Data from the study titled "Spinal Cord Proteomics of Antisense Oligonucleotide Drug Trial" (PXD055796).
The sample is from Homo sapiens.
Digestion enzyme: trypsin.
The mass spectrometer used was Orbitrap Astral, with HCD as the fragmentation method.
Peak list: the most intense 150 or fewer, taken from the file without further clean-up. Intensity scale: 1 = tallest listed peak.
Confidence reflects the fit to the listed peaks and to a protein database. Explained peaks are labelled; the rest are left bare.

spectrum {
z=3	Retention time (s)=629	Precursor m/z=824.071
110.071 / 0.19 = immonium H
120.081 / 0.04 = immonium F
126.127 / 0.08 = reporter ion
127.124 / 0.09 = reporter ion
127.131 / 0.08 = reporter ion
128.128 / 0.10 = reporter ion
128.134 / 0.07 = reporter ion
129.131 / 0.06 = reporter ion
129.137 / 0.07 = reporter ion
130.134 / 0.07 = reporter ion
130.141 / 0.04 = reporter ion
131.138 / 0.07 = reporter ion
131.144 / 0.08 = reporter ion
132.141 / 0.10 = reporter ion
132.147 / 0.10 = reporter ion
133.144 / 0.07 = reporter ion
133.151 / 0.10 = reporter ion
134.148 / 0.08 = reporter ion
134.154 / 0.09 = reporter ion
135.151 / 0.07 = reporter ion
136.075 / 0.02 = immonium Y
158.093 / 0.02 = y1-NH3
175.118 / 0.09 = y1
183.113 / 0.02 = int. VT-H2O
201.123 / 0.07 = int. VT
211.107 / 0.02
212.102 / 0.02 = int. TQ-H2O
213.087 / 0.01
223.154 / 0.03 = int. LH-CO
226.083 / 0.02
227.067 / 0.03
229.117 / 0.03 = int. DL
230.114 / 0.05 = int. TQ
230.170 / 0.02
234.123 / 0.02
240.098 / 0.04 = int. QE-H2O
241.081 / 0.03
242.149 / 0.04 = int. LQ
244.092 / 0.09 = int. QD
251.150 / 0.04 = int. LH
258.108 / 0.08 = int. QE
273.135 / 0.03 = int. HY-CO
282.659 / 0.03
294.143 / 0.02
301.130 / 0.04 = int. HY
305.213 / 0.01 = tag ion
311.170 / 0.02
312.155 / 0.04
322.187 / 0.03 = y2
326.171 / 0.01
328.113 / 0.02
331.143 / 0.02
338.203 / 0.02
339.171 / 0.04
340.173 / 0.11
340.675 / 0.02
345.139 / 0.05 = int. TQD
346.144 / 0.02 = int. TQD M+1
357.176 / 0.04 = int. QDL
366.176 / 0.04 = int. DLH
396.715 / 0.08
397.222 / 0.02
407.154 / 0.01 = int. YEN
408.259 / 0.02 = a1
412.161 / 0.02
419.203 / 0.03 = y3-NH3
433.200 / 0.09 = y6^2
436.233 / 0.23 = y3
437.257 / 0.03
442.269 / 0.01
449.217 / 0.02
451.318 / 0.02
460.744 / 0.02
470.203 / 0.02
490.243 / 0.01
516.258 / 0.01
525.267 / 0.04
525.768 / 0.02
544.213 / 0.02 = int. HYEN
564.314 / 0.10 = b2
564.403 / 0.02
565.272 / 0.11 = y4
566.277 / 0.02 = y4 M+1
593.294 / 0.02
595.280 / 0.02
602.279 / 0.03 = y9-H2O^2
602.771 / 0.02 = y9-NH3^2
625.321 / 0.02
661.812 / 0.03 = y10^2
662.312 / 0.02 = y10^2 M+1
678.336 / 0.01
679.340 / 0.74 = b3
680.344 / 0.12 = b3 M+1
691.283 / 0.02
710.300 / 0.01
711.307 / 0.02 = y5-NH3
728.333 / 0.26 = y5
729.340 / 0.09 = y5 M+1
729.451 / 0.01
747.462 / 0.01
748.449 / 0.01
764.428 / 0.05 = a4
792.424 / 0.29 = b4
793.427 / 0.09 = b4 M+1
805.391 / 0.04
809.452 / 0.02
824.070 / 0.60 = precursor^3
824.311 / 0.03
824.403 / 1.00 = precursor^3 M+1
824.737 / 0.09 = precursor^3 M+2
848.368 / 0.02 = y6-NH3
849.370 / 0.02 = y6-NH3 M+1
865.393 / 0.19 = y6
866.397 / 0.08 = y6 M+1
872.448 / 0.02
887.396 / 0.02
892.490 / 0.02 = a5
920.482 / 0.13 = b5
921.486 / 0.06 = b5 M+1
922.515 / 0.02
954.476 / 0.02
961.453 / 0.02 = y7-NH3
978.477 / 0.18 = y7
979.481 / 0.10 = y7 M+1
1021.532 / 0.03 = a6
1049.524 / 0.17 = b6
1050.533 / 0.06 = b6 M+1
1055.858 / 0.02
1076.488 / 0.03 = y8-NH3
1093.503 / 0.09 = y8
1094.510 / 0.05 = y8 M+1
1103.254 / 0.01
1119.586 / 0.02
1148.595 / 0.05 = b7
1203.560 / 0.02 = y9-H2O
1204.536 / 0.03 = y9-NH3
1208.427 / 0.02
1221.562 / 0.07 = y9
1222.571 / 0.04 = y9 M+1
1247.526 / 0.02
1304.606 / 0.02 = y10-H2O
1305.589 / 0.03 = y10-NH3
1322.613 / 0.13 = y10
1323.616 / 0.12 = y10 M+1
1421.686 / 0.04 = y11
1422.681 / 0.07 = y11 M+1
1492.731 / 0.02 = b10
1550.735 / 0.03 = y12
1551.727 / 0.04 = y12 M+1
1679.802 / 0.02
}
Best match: [+304.2071]-MQDLQEVTQDLHYENFR [very strong]
Formula: C101[13C]7H165N27[15N]2O35S | Calculated monoisotopic mass: 2469.1919 Da | Share of listed intensity explained: 87% | Bond coverage: 15 of 16 | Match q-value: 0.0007 | Observed mass: 2469.191 Da